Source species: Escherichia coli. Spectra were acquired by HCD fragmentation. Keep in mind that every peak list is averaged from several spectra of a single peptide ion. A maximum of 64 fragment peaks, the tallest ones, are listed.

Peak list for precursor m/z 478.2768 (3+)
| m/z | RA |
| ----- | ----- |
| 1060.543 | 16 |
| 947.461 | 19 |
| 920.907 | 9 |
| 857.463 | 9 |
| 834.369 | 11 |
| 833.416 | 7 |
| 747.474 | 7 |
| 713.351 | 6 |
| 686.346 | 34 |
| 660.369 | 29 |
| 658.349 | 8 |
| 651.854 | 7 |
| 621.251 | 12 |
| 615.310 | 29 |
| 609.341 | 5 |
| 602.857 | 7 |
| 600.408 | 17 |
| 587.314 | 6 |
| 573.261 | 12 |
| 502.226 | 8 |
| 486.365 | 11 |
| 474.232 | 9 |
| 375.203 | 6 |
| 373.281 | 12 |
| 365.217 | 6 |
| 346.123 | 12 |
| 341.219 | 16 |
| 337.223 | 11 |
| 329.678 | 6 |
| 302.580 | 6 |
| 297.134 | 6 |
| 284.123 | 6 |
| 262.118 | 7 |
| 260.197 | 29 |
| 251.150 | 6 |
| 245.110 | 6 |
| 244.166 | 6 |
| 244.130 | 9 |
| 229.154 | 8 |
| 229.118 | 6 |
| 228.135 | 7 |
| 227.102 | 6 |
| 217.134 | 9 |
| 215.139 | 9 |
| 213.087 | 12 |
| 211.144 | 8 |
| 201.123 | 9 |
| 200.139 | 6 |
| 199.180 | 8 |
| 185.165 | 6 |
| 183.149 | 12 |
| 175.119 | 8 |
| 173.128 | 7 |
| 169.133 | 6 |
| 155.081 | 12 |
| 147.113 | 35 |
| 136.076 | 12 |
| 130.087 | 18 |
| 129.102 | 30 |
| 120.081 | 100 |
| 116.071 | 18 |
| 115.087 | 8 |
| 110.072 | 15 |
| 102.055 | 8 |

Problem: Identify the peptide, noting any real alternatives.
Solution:
  IDRTEAFNLLIK, 99%

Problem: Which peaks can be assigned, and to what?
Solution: 120.081 is immonium F, 147.113 is y1, 686.346 is b6, 129.102 is y1-H2O, 260.197 is y2, 615.310 is b5, 660.369 is y11++, 947.461 is b8, 130.087 is y1-NH3, 600.408 is y5, 1060.543 is b9, 341.219 is internal-NLL, 373.281 is y3, 486.365 is y4, 474.232 is b8++, 201.123 is a2, 102.055 is immonium E, 658.349 is a6, 502.226 is internal-DRTE, 833.416 is b7, 651.854 is y11-NH3++, 602.857 is y10++, 228.135 is internal-NL, 262.118 is internal-FN, 747.474 is y6, 587.314 is b10++, 375.203 is internal-FNL, 200.139 is internal-NL-CO, 229.118 is b2

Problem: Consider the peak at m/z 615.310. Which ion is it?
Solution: The ion b5 accounts for m/z 615.310: the first 5 residues (IDRTE), charge 1+.

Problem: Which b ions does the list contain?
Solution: b2, b5, b6, b7, b8, b9 and b10.

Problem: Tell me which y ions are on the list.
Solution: y1, y2, y3, y4, y5, y6, y10 and y11.